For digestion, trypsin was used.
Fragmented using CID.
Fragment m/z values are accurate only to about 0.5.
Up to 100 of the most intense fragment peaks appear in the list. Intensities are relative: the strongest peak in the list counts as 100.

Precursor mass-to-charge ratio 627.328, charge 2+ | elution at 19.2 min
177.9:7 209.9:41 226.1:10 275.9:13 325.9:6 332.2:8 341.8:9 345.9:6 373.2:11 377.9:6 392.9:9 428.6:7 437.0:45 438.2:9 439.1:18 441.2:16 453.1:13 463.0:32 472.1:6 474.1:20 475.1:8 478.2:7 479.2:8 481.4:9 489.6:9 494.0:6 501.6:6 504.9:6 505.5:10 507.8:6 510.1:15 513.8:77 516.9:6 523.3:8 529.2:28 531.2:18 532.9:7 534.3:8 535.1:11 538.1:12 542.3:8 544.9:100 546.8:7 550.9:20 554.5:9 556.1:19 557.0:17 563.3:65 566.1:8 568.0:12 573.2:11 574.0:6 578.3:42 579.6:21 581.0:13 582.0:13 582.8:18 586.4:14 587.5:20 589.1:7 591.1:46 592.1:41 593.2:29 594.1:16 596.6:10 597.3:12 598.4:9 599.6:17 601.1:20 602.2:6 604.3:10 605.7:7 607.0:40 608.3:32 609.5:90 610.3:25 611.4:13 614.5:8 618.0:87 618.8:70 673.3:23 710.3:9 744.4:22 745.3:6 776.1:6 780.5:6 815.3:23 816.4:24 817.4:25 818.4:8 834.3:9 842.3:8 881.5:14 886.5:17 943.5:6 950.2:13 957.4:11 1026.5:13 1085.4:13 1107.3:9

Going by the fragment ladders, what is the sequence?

The precursor appears at m/z 627.328 with charge 2+; its neutral mass is 1252.641 Da.

Beginning at water plus a proton (19.018), read the y ions from the C-terminus:
y2 275.9: +256.9 = possibly A + W, or C(+57.02) + P, or E + K/Q, or R + T (order not shown)
y3 373.2: +97.3 = P
y4 474.1: +100.9 = T
y6 673.3: +199.2 = possibly A + K/Q (order not shown)
y7 744.4: +71.1 = A
y8 815.3: +70.9 = A
y9 886.5: +71.2 = A
y10 957.4: +70.9 = A
y11 1085.4: +128.0 = K/Q
End of the y ladder to MH+: 168.2 = possibly A + P (order not shown)

b ions in order from the N-terminus, measured from a proton (1.007):
b(n) 439.1: +438.1 = a stretch of undetermined residues
b(n) 510.1: +71.0 = A
b(n) 780.5: +270.4 = possibly N + R (order not shown)
b(n) 881.5: +101.0 = T
b(n) 1107.3: +225.8 = possibly E + P, or L/I + L/I (order not shown)
Beyond the last b ion, up to the whole peptide (MH+, less water): 128.3 = K/Q

Between the cleavages of b 1107.3 and y 275.9, by the precursor mass: 128.5 = E

Putting the steps together: <168.2>(K/Q)AAAA<199.2>TPE(K/Q). This is not a full sequence.

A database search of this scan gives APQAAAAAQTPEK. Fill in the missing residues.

168.2 = AP (calculated 168.090)
199.2 = AQ (calculated 199.096)
Peptide mass: 1252.641 Da (calculated).

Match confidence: 0.99
Peak assignments: 275.9 y(2), 373.2 y(3), 439.1 b(5), 474.1 y(4), 475.1 y(4) M+1, 479.2 y(10) 2+, 510.1 b(6), 563.3 b(7)-H2O, 618.0 precursor-H2O 2+, 673.3 y(6), 744.4 y(7), 745.3 y(7) M+1, 780.5 b(9), 815.3 y(8), 881.5 b(10), 886.5 y(9), 957.4 y(10), 1085.4 y(11), 1107.3 b(12)